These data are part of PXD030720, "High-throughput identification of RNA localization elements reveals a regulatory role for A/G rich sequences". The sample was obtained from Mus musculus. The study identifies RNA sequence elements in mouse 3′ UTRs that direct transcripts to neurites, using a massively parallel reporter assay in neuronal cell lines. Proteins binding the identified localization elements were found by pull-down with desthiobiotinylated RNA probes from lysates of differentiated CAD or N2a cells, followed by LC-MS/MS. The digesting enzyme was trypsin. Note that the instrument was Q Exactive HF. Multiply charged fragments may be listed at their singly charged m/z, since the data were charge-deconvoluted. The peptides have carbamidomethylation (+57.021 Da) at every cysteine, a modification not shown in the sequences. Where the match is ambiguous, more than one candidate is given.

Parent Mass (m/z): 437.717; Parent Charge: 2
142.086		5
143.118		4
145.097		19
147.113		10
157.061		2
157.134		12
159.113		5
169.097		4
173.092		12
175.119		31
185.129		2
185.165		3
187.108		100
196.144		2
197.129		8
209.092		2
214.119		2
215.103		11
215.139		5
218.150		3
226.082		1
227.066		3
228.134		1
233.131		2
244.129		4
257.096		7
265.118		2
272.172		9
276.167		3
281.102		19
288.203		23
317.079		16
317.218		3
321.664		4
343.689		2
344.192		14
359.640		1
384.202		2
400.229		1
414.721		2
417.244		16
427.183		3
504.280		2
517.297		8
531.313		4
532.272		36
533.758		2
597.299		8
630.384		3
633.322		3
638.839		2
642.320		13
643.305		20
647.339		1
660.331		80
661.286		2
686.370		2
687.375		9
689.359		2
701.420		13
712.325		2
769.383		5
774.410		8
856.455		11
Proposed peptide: DVQDELR
Conf.: confident
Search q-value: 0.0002
Protein match: Structural maintenance of chromosomes protein 2 (Smc2, Q8CG48)
Location: 683-689
Protein's organism: Mus musculus
Measured neutral mass: 873.419 Da
Stretches of unproven order: D1-V2
Marked peaks:
a2: 187.108
y5: 660.331
y4: 532.272
y1: 175.119
y2: 288.203
y5-NH3: 643.305
y3: 417.244
y5-H2O: 642.320
b2: 215.103
y5-H2O 2+: 321.664
internal VQ: 228.134